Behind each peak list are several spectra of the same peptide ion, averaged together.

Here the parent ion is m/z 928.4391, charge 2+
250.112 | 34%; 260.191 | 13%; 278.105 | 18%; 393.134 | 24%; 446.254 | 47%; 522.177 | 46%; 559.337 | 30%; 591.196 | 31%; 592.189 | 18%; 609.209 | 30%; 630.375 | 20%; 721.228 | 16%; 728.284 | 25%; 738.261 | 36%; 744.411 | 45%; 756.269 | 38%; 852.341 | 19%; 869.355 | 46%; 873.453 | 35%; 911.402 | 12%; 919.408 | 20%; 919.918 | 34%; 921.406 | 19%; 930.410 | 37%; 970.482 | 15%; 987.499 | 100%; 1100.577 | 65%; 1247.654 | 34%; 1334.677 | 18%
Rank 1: NYDESFINENAIN(+0.98)AIK
P(correct): 99%
Modified residues: deamidation on N13; Theoretical neutral mass: 1854.8636 Da; Share of listed intensity explained: 91%; Bond coverage: 12 of 15
Annotated peaks: [(250.112, "a2"), (260.191, "y2"), (278.105, "b2"), (393.134, "b3"), (446.254, "y4"), (522.177, "b4"), (559.337, "y5"), (591.196, "b5-H2O"), (592.189, "b5-NH3"), (609.209, "b5"), (630.375, "y6"), (728.284, "a6"), (738.261, "b6-H2O"), (744.411, "y7"), (756.269, "b6"), (852.341, "b7-NH3"), (869.355, "b7"), (873.453, "y8"), (919.408, "precursor-H2O++"), (919.918, "precursor-NH3++"), (970.482, "y9-NH3"), (987.499, "y9"), (1100.577, "y10"), (1247.654, "y11"), (1334.677, "y12")]

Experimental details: Sample from Zea mays. Fragmentation | CID.